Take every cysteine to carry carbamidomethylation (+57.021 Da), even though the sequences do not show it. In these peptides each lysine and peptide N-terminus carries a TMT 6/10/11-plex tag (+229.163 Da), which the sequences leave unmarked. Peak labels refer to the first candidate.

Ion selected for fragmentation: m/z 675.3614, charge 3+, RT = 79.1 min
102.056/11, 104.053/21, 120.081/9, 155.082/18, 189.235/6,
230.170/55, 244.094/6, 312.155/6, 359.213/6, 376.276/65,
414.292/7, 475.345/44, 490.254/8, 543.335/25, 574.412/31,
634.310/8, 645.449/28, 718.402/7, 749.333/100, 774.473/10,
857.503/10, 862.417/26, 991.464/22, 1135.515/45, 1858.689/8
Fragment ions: y1 +K at 376.276, y2 +V at 475.345, y3 +V at 574.412, y4 +A at 645.449, b1 +E at 359.213, b2 +M at 490.254, b4 +SG at 634.310, b5 +D at 749.333, b6 +L at 862.417, b7 +E at 991.464, b9 +SG at 1135.515, imm E at 102.056, imm M at 104.053, whole tag at 230.170
Assignment: EMSGDLESGMLAVVK (almost certain, 99%)
Chemical formula: C81[13C]8H152N18[15N]2O28S2 | Explained intensity: 81% | Protein: Annexin (anxa11a, B8A4V2) | Location: 434-448 | Protein's organism: Danio rerio | Measured neutral mass: 2023.062 Da | Order not fixed by the main ion series: S3-G4, S8-G9, M10-L11

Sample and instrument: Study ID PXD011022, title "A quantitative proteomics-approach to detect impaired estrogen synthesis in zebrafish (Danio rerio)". Species of origin: Danio rerio. Experimental condition: material: liver; time: 21 days exposure. Digestion: trypsin. The spectra were recorded on Q Exactive.